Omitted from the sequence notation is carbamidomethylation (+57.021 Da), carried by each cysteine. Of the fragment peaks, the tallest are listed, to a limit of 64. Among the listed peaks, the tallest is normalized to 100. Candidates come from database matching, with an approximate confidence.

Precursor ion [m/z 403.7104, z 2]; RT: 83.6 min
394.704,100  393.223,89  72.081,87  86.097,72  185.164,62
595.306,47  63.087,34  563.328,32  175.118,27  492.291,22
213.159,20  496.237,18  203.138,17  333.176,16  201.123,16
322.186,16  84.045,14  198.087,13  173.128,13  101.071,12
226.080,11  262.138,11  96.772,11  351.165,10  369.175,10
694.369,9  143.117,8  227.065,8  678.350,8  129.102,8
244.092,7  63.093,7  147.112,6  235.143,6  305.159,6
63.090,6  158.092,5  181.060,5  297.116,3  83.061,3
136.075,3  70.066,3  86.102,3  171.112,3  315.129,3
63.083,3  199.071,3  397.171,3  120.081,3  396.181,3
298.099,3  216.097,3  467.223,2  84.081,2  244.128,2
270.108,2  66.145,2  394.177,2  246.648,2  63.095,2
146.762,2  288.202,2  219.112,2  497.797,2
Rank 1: QDAVAFR
Probability correct: 0.99
Modified residues: none
Precursor error: -2.5 ppm
Intensity explained: 51%
Bonds covered: 6 of 6
What each peak is: 175.118 (y1) | 322.186 (y2) | 393.223 (y3) | 492.291 (y4) | 246.648 (y4++) | 563.328 (y5) | 678.350 (y6) | 244.092 (b2) | 315.129 (b3) | 158.092 (y1-NH3) | 305.159 (y2-NH3) | 226.080 (b2-H2O) | 227.065 (b2-NH3) | 297.116 (b3-H2O) | 298.099 (b3-NH3) | 397.171 (b4-NH3) | 467.223 (b5-H2O) | 101.071 (a1) | 216.097 (a2) | 394.704 (prec-H2O++) | 143.117 (internal AV-CO) | 171.112 (internal AV) | 219.112 (internal AF) | 72.081 (imm. V) | 84.045 (imm. Q-NH3) | 120.081 (imm. F)

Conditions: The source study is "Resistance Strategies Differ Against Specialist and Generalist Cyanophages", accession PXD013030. Experimental condition: organism: Synechococcus; treatment: cyanophage infection. The peptides come from proteins digested with trypsin. Acquisition: HCD on Q Exactive.